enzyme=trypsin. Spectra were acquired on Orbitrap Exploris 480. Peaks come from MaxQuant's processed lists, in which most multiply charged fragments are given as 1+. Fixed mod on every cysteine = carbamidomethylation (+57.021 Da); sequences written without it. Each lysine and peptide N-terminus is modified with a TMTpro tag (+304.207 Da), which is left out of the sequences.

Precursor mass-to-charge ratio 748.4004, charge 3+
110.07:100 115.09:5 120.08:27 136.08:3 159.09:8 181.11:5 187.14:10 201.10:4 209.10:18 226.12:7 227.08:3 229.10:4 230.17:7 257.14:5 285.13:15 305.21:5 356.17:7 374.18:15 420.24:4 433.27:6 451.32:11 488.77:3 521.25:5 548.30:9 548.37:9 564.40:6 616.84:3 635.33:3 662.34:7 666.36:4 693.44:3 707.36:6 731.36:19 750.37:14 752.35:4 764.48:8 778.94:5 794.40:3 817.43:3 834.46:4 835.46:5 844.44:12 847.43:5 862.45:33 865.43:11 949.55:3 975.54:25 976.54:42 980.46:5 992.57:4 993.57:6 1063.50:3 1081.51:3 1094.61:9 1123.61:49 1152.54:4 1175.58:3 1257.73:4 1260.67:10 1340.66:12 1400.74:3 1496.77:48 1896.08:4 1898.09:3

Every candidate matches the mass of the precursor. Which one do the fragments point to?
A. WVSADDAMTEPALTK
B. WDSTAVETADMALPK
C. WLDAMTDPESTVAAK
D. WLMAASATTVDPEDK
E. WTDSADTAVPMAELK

E
Matches among the b and y ions: 1 for A, 4 for B, 1 for C, 1 for D and 11 for E.

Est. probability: 0.99
Matched peaks: 451.32 -> y1, 564.40 -> y2, 693.44 -> y3, 764.48 -> y4, 992.57 -> y6, 707.36 -> b3, 794.40 -> b4, 865.43 -> b5, 980.46 -> b6, 1081.51 -> b7, 1152.54 -> b8, 975.54 -> y6-NH3, 847.43 -> b5-H2O, 1063.50 -> b7-H2O, 159.09 -> immonium W, 305.21 -> intact tag